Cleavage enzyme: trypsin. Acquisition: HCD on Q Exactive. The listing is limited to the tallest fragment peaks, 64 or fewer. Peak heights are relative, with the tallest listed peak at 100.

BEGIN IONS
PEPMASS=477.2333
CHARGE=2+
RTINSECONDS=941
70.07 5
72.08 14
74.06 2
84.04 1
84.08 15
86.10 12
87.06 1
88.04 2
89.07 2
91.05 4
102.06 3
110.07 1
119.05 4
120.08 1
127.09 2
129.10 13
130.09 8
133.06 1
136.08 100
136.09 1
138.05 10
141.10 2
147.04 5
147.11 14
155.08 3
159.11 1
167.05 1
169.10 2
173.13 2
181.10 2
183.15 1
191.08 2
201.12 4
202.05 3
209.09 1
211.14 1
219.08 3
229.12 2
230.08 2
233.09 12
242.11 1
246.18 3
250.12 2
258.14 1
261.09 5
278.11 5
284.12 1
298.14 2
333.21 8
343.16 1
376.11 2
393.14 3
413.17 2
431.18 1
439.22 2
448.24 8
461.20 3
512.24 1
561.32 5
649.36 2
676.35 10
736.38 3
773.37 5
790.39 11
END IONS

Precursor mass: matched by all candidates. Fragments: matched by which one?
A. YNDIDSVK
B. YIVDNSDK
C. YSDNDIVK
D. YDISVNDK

A - YNDIDSVK. Matches among the b and y ions: 9 for A, 2 for B, 3 for C and 2 for D.

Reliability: 99%
Assigned peaks:
m/z 136.08: Y immonium
m/z 84.08: K-17 immonium
m/z 72.08: V immonium
m/z 147.11: y_1
m/z 129.10: y_1-18
m/z 86.10: L/I immonium
m/z 790.39: y_7
m/z 676.35: y_6
m/z 333.21: y_3
m/z 130.09: y_1-17
m/z 448.24: y_4
m/z 773.37: y_7-17
m/z 261.09: b_2-17
m/z 561.32: y_5
m/z 278.11: b_2
m/z 201.12: internal DI-28
m/z 246.18: y_2
m/z 393.14: b_3
m/z 229.12: internal DI
m/z 250.12: a_2
m/z 230.08: internal ND
m/z 376.11: b_3-17
m/z 88.04: D immonium
m/z 343.16: internal NDI
m/z 431.18: internal DIDS
m/z 87.06: N immonium